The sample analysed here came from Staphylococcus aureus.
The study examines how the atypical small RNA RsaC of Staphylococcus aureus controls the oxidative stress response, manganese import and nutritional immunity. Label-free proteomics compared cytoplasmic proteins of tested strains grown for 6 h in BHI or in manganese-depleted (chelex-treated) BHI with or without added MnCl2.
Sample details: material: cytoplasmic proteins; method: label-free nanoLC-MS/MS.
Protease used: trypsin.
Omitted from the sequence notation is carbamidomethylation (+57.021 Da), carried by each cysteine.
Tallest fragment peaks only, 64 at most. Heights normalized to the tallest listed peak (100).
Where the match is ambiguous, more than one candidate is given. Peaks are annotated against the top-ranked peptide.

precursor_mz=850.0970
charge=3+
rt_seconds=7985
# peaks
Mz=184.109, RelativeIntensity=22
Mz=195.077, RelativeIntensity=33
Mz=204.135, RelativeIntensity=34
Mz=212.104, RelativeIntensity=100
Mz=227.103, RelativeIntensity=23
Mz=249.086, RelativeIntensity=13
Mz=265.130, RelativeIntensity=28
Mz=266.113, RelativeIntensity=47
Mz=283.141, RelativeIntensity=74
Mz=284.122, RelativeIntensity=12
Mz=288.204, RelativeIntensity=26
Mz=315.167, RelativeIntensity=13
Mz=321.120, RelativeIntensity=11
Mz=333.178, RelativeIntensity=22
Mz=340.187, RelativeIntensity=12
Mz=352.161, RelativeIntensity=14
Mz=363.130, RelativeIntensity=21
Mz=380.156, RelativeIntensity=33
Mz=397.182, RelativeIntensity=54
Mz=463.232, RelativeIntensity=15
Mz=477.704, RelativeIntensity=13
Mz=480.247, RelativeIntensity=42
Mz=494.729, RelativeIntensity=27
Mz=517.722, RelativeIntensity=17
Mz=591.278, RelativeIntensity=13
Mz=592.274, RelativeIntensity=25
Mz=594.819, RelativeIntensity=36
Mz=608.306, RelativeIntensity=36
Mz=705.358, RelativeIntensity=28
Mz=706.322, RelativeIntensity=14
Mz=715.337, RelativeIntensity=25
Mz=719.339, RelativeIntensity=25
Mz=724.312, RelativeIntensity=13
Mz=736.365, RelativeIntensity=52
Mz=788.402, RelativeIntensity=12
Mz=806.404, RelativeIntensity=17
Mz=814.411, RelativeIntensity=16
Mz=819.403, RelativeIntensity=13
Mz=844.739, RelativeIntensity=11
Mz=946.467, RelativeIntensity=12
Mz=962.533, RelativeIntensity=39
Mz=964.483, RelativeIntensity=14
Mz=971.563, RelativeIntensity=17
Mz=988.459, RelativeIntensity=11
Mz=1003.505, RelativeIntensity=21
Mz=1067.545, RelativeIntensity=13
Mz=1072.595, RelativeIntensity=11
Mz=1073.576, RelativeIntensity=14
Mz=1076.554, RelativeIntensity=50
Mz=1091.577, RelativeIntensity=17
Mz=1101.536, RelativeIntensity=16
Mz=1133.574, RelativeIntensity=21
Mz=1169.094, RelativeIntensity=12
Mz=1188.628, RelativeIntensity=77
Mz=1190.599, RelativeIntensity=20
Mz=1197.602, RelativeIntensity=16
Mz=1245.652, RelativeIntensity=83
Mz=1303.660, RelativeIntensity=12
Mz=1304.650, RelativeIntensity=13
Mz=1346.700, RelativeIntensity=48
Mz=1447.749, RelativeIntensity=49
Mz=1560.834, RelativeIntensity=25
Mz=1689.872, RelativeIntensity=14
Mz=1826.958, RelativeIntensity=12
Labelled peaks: y2 204.135, y3 333.178, y4 480.247, y5 608.306, y6 736.365, y8 962.533, y9 1091.577, y10 1188.628, y10^2 594.819, y11 1245.652, y12 1346.700, y13 1447.749, y14 1560.834, y15 1689.872, y19^2 1076.554, y20^2 1133.574, y21^2 1169.094, b2 212.104, b3 283.141, b4 397.182, b9 988.459, b9^2 494.729, b10 1101.536, y3-H2O 315.167, y5-NH3 591.278, y6-NH3 719.339, y9-H2O 1073.576, y19-H2O^2 1067.545, b2-NH3 195.077, b3-H2O 265.130, b3-NH3 266.113, b4-NH3 380.156, a2 184.109, internal-PE 227.103, internal-PEL 340.187, internal-PEVH 463.232, internal-PEVHE 592.274, internal-PEVHEL 705.358
Best match: NPANPEVHELTTGPELLQQFEGK
Confidence in the match: firm
Mods: none | Molecular formula: C112H174N30O38 | Calculated mass: 2547.2605 Da | Error: +3.4 ppm | Intensity explained: 76% | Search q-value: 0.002 | Protein match: Cysteine synthase (cysK, P63870) | Residues: 148-170 | Organism: Staphylococcus aureus | Observed mass: 2547.269 Da